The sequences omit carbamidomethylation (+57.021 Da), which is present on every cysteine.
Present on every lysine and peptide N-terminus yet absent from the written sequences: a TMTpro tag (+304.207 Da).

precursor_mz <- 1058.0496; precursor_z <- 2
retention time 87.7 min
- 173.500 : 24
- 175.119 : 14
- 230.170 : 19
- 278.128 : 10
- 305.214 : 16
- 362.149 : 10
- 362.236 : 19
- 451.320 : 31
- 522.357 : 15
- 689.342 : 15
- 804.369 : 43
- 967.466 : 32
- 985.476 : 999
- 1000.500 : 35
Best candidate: GPDDDPATLFEMAK (0.90)
Modifications: only the fixed ones; Theoretical neutral mass: 2114.0851 Da; Mass error: -0.2 ppm; Intensity explained: 11%; Bonds covered: 5 of 13; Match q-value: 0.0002; Protein match: Sacsin (Sacs, D4A1D3); Taxon: Rattus norvegicus
Peak annotations: tag ion at 305.21, b1 at 362.24, y1 at 451.32, y2 at 522.36, b4 at 689.34, b5 at 804.37

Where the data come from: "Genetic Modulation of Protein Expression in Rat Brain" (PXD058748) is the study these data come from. The sample was taken from Rattus norvegicus. Conditions of this sample: material: whole brain. Protease: trypsin. The mass spectrometer used was Orbitrap Fusion, with HCD as the fragmentation method.